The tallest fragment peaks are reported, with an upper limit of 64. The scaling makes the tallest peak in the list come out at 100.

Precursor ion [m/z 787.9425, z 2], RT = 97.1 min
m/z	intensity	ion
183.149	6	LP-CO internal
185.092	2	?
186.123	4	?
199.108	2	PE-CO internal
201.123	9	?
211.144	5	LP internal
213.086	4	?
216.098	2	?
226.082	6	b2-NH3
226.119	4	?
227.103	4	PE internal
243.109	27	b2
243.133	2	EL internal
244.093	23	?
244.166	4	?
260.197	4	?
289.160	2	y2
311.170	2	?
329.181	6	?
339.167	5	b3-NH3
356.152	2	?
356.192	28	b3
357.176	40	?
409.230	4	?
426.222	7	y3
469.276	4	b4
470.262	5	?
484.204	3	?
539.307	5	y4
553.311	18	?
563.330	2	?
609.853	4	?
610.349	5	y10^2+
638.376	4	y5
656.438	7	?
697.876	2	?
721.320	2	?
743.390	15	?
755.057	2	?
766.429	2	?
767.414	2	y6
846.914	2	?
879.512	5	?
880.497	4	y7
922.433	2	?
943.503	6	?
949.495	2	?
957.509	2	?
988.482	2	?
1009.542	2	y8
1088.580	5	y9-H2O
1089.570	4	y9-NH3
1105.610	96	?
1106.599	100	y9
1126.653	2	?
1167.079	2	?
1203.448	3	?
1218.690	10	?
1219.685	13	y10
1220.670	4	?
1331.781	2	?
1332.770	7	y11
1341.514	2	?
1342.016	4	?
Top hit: NQLLPELQ(+0.98)VIHNR, probability 70%; else NQLLPELQVIHNR picked at isotope +1, probability 15%; else NQ(+0.98)LLPELQVIHNR, probability 10%; else N(+0.98)QLLPELQVIHNR, probability 5%
Protein: Importin-11 (IPO11, Q9UI26); Position in protein: 476-488; Species: Homo sapiens

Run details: The biological material was derived from Homo sapiens. Experimental condition: run type: fraction series; material: cell lysate tryptic digest; method: 2D SCX-RP UHPLC-MS/MS, long gradients; fraction: SCX 100 mM salt step. The digesting enzyme was trypsin. Frag. method: HCD.